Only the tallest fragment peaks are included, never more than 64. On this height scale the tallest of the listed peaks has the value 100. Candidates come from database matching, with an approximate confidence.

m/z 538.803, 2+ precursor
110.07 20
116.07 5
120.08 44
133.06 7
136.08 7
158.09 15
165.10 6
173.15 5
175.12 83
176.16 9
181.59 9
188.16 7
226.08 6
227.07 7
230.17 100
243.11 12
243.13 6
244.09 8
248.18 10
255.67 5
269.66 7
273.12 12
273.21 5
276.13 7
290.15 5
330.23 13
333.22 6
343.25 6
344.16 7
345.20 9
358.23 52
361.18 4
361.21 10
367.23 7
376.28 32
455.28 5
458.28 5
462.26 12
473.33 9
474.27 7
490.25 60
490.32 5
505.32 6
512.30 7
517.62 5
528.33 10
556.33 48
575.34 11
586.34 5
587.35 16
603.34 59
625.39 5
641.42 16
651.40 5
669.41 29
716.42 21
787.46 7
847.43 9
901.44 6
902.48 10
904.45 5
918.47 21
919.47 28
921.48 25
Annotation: 175.12 is y1 +R, 290.15 is y2 +D, 361.18 is y3 +A, 474.27 is y4 +L, 587.35 is y5 +L, 361.21 is b1 +(tmt)-M, 490.25 is b2 +E, 603.34 is b3 +L, 716.42 is b4 +L, 787.46 is b5 +A, 902.48 is b6 +D, 158.09 is y1-17, 273.12 is y2-17, 344.16 is y3-17, 333.22 is a1, 462.26 is a2, 575.34 is a3, 230.17 is whole tag
Possible identities:
#1 (tmt)-MELLADR, 99%
Mods: a TMT 6/10/11-plex tag on the N-terminus
Molecular formula: C43[13C]4H82N11[15N]O14S
Calculated monoisotopic mass: 1075.5899 Da
Intensity explained: 44%
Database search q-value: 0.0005
Neutral mass: 1075.591 Da

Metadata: Species sampled: Sus scrofa domesticus. The study compares lung proteomes of control pigs and pigs that breathed hydrogen sulfide, using this as a test case for MS2, SPS-MS3 and real-time-search MS3 acquisition of TMT-labelled peptides. All conditions are pooled in one TMT 11-plex, so each run holds a mix of control and H2S samples and differs only in acquisition method. Conditions of this sample: material: lung tissue; tmt mix: control and hydrogen sulfide inhalation lung samples; fraction: fraction 4. Digest: trypsin. Fragmentation: HCD; instrument: Orbitrap Fusion Lumos.